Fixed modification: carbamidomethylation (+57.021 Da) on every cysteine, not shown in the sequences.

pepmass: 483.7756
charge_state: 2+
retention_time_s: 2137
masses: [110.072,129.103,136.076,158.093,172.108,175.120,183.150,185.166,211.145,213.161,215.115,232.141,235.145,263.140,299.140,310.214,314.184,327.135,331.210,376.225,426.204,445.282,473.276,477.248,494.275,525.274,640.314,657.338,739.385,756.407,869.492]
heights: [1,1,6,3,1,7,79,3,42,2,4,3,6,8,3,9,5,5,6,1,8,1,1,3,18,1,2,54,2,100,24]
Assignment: PIVYYVGR, high
Formula: C47H71N11O11
Error: +3.3 ppm
Intensity explained: 99%
Protein: Transforming growth factor beta-1 proprotein (TGFB1, P01137)
Order not shown by the fragments: none
Annotation: {"y_6+": 756.407, "a_2+": 183.150, "y_5+": 657.338, "b_2+": 211.145, "y_7+": 869.492, "y_4+": 494.275, "b_3+": 310.214, "int. VY": 263.140, "int. VYY": 426.204, "y_1+": 175.120, "int. VY-CO": 235.145, "imm. Y": 136.076, "y_3+": 331.210, "y_3-NH3+": 314.184, "int. YY": 327.135, "y_2-NH3+": 215.115, "int. YY-CO": 299.140, "y_2+": 232.141, "y_4-NH3+": 477.248, "y_1-NH3+": 158.093, "int. IV-CO": 185.166, "y_5-NH3+": 640.314, "y_6-NH3+": 739.385, "int. IV": 213.161, "int. IVY": 376.225, "b_4+": 473.276, "a_4+": 445.282, "int. VYYV": 525.274}

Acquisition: Source organism: Homo sapiens. Peptide fragmentation: HCD.